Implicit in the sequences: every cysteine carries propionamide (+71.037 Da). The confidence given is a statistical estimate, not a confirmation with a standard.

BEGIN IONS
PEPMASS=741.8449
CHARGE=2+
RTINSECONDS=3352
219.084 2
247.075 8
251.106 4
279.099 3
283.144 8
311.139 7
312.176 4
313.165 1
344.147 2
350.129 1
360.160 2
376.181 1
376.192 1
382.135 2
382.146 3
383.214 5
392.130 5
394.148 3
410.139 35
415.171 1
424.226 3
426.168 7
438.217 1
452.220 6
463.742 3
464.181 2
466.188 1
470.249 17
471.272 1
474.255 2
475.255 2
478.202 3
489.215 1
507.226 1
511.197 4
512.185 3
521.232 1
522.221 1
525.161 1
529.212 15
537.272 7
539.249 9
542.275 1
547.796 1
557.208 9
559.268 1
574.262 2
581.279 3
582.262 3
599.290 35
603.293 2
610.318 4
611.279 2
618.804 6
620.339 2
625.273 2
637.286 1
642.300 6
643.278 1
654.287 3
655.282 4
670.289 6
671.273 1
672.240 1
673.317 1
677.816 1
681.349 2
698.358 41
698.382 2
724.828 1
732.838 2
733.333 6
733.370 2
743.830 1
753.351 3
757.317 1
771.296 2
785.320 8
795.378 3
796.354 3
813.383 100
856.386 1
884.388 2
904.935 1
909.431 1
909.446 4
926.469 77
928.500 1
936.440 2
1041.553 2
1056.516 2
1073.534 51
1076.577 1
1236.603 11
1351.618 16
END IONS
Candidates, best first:
* MDYFLDVESAHR	99%
Modified residues: none | Elemental formula: C65H95N17O21S | Monoisotopic mass: 1481.6609 Da | Error: +9.7 ppm | Backbone bonds with an ion: 10 of 11 | Protein match: Phosphatase and actin regulator 1 (PHACTR1, Q9C0D0) | Taxon: Homo sapiens | Precursor neutral mass: 1481.675 Da
Explained peaks:
m/z 813.383: y7
m/z 926.469: y8
m/z 1073.534: y9
m/z 698.358: y6
m/z 410.139: b3
m/z 599.290: y5
m/z 470.249: y4
m/z 1351.618: y11
m/z 529.212: a4
m/z 1236.603: y10
m/z 557.208: b4
m/z 539.249: int DYFL
m/z 283.144: int YF-28
m/z 247.075: b2
m/z 785.320: b6
m/z 537.272: y9^2
m/z 311.139: int YF
m/z 426.168: int DYF
m/z 733.333: precursor-17^2
m/z 618.804: y10^2
m/z 642.300: a5
m/z 670.289: b5
m/z 383.214: y3
m/z 392.130: b3-18
m/z 312.176: y2
m/z 909.446: y8-17
m/z 424.226: int YFL
m/z 279.099: int DY
m/z 582.262: y5-17
m/z 796.354: y7-17
m/z 382.146: a3
m/z 581.279: y5-18
m/z 463.742: y8^2
m/z 795.378: y7-18
m/z 344.147: int DVE
m/z 884.388: b7
m/z 732.838: precursor-18^2
m/z 1056.516: y9-17
m/z 475.255: int FLDV
m/z 219.084: a2
m/z 856.386: a7
m/z 757.317: a6

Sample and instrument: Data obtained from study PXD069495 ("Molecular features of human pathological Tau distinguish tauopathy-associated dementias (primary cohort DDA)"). Source organism: Homo sapiens. The sample: material: cerebral cortex; clinical group: chronic traumatic encephalopathy; extract: sarkosyl-insoluble fraction. Cleavage enzyme: trypsin. Mass spectrometer: timsTOF Pro.